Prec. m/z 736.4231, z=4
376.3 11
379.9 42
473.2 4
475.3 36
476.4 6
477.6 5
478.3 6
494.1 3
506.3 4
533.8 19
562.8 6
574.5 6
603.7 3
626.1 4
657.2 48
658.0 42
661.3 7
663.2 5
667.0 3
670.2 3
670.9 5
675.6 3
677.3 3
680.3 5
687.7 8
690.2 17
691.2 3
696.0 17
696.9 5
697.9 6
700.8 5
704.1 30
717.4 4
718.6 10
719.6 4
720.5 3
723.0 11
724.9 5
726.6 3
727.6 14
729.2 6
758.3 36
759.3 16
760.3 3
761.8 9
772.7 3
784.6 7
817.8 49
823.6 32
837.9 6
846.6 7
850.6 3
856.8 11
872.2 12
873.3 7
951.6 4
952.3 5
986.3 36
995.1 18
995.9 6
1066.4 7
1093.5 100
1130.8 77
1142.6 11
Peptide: (tmt)-QQS(ph)FGVK(tmt)PPPSPLSPVPSVVK(tmt)
Assignment confidence: tentative
Not ruled out: (tmt)-QQSFGVK(tmt)PPPS(ph)PLSPVPSVVK(tmt) - doubtful; (tmt)-QQSFGVK(tmt)PPPSPLS(ph)PVPSVVK(tmt) - doubtful
The doubt is over which residue is modified.
From protein: Ras association (RalGDS/AF-6) and pleckstrin homology domains 1 (Raph1, F2Z3U3) | Residues: 848-868 | Organism: Mus musculus | Precursor neutral mass: 2941.663 Da
Identified fragments for the leading candidate:
b16 2+	1093.5
y5 2+	379.9
y5	758.3
y2	475.3
b14 2+	995.1
y1	376.3
y12 2+	718.6
y3	574.5
y2 isotope	476.4
b13 2+	951.6

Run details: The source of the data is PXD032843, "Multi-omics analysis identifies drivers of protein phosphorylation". The biological material was derived from Mus musculus. Sample details: strain: Collaborative Cross strains (mixed in multiplex); material: liver; treatment: fasted 6 hours; extract: Fe-NTA phosphopeptide enrichment; multiplexed samples: male and female mice of 58 Collaborative Cross strains plus pooled reference. The peptides result from digestion with trypsin. Method used for fragmentation: CID. Fragment m/z values are accurate only to about 0.5.